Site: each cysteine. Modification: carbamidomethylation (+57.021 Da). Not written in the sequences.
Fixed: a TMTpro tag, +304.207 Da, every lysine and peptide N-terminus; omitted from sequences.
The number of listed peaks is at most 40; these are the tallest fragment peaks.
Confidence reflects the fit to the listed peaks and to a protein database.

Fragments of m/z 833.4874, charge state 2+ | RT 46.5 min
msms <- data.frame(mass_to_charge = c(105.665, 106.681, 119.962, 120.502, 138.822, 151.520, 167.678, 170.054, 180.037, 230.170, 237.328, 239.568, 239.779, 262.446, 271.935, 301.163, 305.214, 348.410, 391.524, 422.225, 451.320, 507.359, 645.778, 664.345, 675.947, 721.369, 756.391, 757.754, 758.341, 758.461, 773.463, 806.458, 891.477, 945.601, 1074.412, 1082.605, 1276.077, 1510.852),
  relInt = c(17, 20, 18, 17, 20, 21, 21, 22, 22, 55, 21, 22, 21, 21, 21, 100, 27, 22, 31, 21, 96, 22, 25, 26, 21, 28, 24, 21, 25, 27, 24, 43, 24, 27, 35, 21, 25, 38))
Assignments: 451.320 = y1 | 945.601 = y6 | 664.345 = b3 | 721.369 = b4 | 891.477 = b6 | 758.461 = y4-17 | 305.214 = whole tag
Likeliest peptide: TEEGLGPNIK (probable)
Mods: only the fixed ones
Elemental formula: C61[13C]14H126N14[15N]4O23
Calculated mass: 1664.9594 Da
Share of listed intensity explained: 23%
Cleavages seen: 4 of 9
Source protein: Dolichyl-diphosphooligosaccharide--protein glycosyltransferase subunit STT3B (STT3B, Q8TCJ2)
Position in protein: 527-536
Residues the ladder does not order: T1-E3, L5-G6, P7-I9

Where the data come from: The sample analysed here came from Homo sapiens. Experimental condition: run type: fraction series; extract: whole proteome (no phospho-enrichment); tmt channels: vehicle (DMSO) or ALK inhibitor (AL1), monoculture or coculture with fibroblasts, 4 replicates each; fraction: 11. Digestion was done with trypsin. The instrument in this experiment was Q Exactive; ions were fragmented by HCD.